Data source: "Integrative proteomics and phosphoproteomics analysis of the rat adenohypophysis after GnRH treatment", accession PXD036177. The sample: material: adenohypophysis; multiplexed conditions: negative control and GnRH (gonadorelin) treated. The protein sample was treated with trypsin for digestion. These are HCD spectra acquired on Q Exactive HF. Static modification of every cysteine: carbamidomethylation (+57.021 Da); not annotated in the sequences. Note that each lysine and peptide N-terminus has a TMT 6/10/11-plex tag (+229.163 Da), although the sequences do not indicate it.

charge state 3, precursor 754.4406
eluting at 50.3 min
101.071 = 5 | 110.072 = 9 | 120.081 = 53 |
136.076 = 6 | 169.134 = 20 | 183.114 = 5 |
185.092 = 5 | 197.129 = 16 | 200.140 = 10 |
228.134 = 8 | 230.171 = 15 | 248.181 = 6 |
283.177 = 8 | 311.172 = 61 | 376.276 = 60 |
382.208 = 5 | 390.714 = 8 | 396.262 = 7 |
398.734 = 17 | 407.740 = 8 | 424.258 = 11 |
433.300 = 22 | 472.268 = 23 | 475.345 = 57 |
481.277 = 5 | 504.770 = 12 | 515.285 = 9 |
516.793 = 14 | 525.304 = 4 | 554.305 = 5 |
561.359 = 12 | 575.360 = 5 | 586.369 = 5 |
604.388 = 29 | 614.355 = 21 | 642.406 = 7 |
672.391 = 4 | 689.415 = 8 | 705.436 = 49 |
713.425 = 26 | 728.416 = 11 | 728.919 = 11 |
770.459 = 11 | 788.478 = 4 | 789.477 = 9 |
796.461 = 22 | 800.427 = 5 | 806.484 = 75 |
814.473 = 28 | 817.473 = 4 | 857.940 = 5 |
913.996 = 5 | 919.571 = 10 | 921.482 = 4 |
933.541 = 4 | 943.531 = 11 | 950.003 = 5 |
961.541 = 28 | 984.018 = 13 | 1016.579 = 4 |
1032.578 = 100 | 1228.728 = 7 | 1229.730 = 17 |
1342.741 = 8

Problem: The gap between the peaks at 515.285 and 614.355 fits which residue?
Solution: Gap 99.070: valine (V), residue mass 99.068.

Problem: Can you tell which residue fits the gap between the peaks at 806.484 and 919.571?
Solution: A difference of 113.087 is observed; it matches leucine or isoleucine (L/I), residue mass 113.084.

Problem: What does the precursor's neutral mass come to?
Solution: In daltons, 2260.300, from (m/z − 1.00728) × 3.

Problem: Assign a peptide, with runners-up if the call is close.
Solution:
- PGMVVTFAPVNITTEVK	near certain

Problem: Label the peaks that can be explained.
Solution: 376.276 = y1; 475.345 = y2; 604.388 = y3; 705.436 = y4; 806.484 = y5; 919.571 = y6; 1229.730 = y9; 515.285 = b3; 614.355 = b4; 713.425 = b5; 814.473 = b6; 961.541 = b7; 1032.578 = b8; 1342.741 = b11; 788.478 = y5-H2O; 1016.579 = y7-NH3; 796.461 = b6-H2O; 943.531 = b7-H2O; 933.541 = a7; 169.134 = internal PV-CO; 197.129 = internal PV; 200.140 = internal NI-CO; 228.134 = internal NI; 311.172 = internal PVN; 382.208 = internal APVN; 424.258 = internal PVNI; 525.304 = internal PVNIT; 120.081 = F immonium; 230.171 = tag ion

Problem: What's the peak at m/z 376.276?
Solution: m/z 376.276 represents y1, namely the last residue (K), charge 1+.

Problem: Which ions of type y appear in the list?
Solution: y1, y2, y3, y4, y5, y6 and y9.

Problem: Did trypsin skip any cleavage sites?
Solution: Count: 0.

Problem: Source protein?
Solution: Elongation factor 1-alpha 2 (Eef1a2, P62632), residues 274 to 290 (other genes whose proteins hold it: 1).